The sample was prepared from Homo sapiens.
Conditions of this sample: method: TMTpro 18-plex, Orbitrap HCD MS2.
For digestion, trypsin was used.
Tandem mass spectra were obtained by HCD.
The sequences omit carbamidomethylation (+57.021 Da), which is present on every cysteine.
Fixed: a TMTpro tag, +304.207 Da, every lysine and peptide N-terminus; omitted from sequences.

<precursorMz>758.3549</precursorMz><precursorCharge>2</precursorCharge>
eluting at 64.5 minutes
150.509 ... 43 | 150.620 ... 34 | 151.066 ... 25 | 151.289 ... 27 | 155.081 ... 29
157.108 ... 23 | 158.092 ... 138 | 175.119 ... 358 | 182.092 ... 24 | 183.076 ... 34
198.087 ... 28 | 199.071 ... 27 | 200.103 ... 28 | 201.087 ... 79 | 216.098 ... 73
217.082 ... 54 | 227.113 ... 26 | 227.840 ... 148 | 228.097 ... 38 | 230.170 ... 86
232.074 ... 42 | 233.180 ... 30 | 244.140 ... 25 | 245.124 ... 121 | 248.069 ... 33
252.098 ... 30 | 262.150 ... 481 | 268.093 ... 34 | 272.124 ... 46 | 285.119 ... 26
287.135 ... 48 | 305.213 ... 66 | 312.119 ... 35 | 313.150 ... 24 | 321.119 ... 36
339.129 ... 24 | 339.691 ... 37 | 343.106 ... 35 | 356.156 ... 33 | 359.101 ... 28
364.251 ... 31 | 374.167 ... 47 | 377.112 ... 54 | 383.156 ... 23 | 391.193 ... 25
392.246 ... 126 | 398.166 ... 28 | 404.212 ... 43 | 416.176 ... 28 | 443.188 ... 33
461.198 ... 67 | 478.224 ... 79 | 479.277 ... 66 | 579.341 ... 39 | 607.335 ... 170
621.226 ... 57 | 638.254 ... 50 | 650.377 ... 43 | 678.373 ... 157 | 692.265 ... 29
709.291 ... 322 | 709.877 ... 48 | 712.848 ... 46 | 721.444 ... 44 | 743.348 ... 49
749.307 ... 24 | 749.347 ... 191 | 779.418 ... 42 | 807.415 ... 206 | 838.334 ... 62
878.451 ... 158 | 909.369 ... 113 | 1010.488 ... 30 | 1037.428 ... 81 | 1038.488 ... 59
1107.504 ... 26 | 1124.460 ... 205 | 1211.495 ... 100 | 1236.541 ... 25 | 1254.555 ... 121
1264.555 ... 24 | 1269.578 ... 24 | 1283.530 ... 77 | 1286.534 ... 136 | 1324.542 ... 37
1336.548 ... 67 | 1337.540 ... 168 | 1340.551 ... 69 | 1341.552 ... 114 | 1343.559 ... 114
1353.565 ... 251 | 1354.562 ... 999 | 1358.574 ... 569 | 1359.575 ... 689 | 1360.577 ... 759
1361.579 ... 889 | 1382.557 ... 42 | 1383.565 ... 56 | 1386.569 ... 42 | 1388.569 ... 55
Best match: SSQAEACSESR, probability 99%
Calculated mass: 1514.6956 Da
Mass error: -0.2 ppm
Source protein: Denticleless protein homolog (DTL, Q9NZJ0)
Protein positions: 538-548
Organism: Homo sapiens
Stretches of unproven order: none
Identified fragments:
mz,ion
262.15,y2
175.12,y1
709.29,y6
807.42,b5
1124.46,y10
749.35,precursor-H2O(2+)
607.34,b3
878.45,b6
678.37,b4
158.09,y1-NH3
392.25,b1
245.12,y2-NH3
1254.56,b9
909.37,y8
1037.43,y9
478.22,y4
461.20,y4-NH3
479.28,b2
305.21,tag ion
838.33,y7
1038.49,b7
621.23,y5-NH3
377.11,CSE internal
638.25,y5
287.14,SQA internal
374.17,y3-NH3
272.12,AEA internal
650.38,a4
779.42,a5
579.34,a3
364.25,a1
1010.49,a7
692.27,y6-NH3
359.10,CSE-H2O internal
416.18,SQAE internal
1107.50,b8-H2O
244.14,y2-H2O
391.19,y3
1236.54,b9-H2O
157.11,y1-H2O